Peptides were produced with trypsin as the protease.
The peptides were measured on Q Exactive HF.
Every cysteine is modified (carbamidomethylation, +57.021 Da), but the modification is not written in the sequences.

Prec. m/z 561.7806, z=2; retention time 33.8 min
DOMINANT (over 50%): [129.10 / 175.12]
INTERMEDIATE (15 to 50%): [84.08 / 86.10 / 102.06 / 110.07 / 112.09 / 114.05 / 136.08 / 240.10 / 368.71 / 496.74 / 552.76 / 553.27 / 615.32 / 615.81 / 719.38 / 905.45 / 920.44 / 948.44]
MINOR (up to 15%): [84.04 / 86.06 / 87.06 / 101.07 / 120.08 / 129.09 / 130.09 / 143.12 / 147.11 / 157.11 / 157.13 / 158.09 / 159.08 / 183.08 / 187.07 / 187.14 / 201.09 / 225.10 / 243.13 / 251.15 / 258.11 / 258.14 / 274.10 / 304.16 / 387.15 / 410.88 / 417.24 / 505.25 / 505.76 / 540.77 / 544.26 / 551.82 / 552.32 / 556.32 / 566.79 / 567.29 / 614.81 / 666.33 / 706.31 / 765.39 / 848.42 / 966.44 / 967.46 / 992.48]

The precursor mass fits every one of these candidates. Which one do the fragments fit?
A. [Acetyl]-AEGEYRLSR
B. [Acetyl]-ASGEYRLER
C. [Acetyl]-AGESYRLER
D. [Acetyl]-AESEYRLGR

Answer: B
Ion matches (b and y): 4 for A, 11 for B, 9 for C and 4 for D.

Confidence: secure, 99%
Annotated peaks: immonium E-H2O = 84.04 | a1 = 86.06 | immonium L/I = 86.10 | immonium E = 102.06 | immonium R-NH3 = 112.09 | b1 = 114.05 | immonium Y = 136.08 | y1-H2O = 157.11 | y1-NH3 = 158.09 | internal GE-CO = 159.08 | y1 = 175.12 | b2-H2O = 183.08 | internal GE = 187.07 | b2 = 201.09 | b3-H2O = 240.10 | internal LE = 243.13 | b3 = 258.11 | internal SGE = 274.10 | y2 = 304.16 | y5^2+ = 368.71 | b4 = 387.15 | y3 = 417.24 | y8-NH3^2+ = 496.74 | y8^2+ = 505.25 | y4-NH3 = 556.32 | b6 = 706.31 | y5-NH3 = 719.38 | y6-NH3 = 848.42 | y7-NH3 = 905.45 | a8 = 920.44 | b8 = 948.44 | y8-NH3 = 992.48